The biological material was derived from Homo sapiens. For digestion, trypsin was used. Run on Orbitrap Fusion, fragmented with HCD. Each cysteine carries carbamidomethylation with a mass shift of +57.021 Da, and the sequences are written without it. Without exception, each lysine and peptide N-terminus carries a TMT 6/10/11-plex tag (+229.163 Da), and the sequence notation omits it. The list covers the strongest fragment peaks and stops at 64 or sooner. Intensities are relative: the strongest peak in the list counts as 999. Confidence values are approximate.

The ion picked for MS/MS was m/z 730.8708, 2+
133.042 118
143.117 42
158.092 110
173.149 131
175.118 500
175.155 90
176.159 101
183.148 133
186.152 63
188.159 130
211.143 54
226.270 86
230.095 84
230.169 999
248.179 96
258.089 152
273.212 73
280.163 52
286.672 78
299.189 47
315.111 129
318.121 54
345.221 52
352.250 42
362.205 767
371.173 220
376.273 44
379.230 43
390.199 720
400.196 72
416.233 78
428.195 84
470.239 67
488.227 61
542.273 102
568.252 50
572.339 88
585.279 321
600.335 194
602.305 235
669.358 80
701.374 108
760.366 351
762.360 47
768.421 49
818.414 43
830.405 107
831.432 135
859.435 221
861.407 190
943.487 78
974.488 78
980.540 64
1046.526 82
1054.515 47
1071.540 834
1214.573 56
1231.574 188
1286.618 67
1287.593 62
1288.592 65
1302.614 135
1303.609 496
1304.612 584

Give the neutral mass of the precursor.
Applying (m/z − 1.00728) × 2 yields 1459.727 Da.

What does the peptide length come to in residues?
10 residues long.

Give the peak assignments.
230.169	cleaved tag
1071.540	y9+
362.205	a1+
390.199	b1+
175.118	y1+
760.366	b4+
585.279	y5-NH3+
602.305	y5+
859.435	b5+
371.173	internal PIC
600.335	b3+
861.407	y7+
258.089	internal PC
183.148	internal PI-CO
315.111	internal PCG
133.042	C(cam) immonium
158.092	y1-NH3+
701.374	y6+
572.339	a3+
230.095	internal PC-CO
428.195	internal PCGL
974.488	y8+
470.239	internal PICV
1286.618	b9+
488.227	y4-NH3+
211.143	internal PI
345.221	y3+
1054.515	y9-NH3+

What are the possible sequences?
CPICVPCGLR [confident]